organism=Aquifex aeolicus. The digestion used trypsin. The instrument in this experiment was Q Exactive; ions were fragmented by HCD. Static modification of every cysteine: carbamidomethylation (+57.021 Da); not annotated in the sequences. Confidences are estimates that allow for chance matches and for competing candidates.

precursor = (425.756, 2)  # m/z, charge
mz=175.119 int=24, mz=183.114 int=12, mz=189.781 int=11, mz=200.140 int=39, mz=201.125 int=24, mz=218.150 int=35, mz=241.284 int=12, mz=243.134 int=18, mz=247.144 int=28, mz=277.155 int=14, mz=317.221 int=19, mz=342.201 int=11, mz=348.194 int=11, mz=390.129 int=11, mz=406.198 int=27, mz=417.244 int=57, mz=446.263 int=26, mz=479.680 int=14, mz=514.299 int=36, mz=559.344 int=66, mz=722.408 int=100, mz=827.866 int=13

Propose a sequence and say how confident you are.
* KYLEVAK, almost certain, 99%

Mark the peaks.
218.150 (y2) | 317.221 (y3) | 446.263 (y4) | 559.344 (y5) | 722.408 (y6) | 200.140 (y2-H2O) | 201.125 (y2-NH3) | 417.244 (p-NH3++) | 243.134 (internal-LE) | 277.155 (internal-YL) | 342.201 (internal-LEV) | 406.198 (internal-YLE)

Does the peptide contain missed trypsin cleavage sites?
1, located after K1.

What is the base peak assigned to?
m/z 722.408 is identified as y6, representing the last 6 residues (YLEVAK), charge 1+.